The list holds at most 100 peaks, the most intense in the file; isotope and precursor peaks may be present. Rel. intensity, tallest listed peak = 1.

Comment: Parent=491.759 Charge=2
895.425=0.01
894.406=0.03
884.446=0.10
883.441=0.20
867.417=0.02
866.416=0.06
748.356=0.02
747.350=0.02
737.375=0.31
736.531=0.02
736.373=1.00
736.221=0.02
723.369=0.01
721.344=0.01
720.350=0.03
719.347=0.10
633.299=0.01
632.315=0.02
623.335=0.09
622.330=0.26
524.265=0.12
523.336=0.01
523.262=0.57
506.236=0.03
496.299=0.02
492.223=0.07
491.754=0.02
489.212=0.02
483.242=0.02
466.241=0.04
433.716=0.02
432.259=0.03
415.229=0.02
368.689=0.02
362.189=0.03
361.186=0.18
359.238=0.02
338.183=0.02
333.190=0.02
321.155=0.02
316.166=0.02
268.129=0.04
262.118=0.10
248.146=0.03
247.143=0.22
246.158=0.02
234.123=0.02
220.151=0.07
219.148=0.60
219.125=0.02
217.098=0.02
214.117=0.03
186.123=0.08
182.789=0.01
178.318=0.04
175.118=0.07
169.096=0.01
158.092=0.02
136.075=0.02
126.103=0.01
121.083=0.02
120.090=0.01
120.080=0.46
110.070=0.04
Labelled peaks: 175.118 (y1 +R), 338.183 (y2 +Y), 466.241 (y3 +Q), 523.262 (y4 +G), 622.330 (y5 +V), 736.373 (y6 +N), 368.689 (y6++), 883.441 (y7 +F), 247.143 (b2 +VF), 361.186 (b3 +N), 158.092 (y1-NH3), 321.155 (y2-NH3), 506.236 (y4-NH3), 719.347 (y6-NH3), 866.416 (y7-NH3), 433.716 (y7-NH3++), 219.148 (a2), 333.190 (a3), 483.242 (p-NH3++), 186.123 (int. NV-CO), 214.117 (int. NV), 234.123 (int. FN-CO), 262.118 (int. FN), 120.080 (imm F), 136.075 (imm Y), 121.083 (imm F isotope), 220.151 (a2 isotope), 248.146 (b2 isotope), 362.189 (b3 isotope), 524.265 (y4 isotope), 623.335 (y5 isotope), 720.350 (y6-NH3 isotope), 737.375 (y6 isotope), 867.417 (y7-NH3 isotope), 884.446 (y7 isotope)
Possible sequences:
* VFNVGQYR [0.99]
Mods: none
Formula: C45H67N13O12
Monoisotopic mass: 981.5032 Da
Share of listed intensity explained: 89%
Cleavages seen: 7 of 7
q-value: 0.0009
Observed mass: 981.503 Da

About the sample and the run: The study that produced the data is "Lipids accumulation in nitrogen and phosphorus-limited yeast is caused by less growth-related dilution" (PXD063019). The study covers Yarrowia lipolytica and Rhodotorula toruloides. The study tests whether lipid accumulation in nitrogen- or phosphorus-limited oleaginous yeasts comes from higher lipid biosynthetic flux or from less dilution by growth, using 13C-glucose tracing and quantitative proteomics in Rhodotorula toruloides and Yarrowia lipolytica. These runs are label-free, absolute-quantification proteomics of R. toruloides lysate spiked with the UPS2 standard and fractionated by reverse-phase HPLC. Sample details: strain: IFO0880; material: cells; method: label-free data-dependent acquisition, Orbitrap Fusion Lumos. Digestion enzyme: trypsin. Tandem mass spectra were obtained by HCD.